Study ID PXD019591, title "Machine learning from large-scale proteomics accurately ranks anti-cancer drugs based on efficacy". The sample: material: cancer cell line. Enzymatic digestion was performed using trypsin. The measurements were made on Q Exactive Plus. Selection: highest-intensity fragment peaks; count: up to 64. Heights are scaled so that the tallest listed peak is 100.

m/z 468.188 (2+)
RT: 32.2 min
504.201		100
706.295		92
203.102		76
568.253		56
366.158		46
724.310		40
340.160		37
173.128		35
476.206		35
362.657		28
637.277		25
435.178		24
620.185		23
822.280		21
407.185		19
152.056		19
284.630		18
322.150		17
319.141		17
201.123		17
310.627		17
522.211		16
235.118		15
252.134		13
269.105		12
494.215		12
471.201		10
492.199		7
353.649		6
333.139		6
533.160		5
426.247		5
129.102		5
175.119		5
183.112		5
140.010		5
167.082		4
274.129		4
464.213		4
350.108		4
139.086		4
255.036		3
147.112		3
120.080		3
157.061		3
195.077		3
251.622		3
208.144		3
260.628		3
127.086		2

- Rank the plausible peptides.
  - ISS(ph)PMHPS: firm

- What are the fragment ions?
  a2 = 173.128 | b2-18 = 183.112 | b2 = 201.123 | y2 = 203.102 | internal HP = 235.118 | internal SS(ph) = 255.036 | internal MH = 269.105 | y5^2+ = 284.630 | y6-98^2+ = 319.141 | y3-18 = 322.150 | y3 = 340.160 | b3-18 = 350.108 | y7-98^2+ = 362.657 | internal PMH = 366.158 | y4 = 471.201 | internal S(ph)PMH = 533.160 | y5 = 568.253 | y6-98 = 637.277 | y7-98 = 724.310 | y7 = 822.280

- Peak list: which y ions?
  y2, y3, y4, y5 and y7.

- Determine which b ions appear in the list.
  b2.

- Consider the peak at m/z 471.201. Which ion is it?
  Peak m/z 471.201 -> y4: the last 4 residues (MHPS), charge 1+.

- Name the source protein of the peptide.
  Transcription elongation factor SPT5 (SUPT5H, O00267), residues 669 to 676.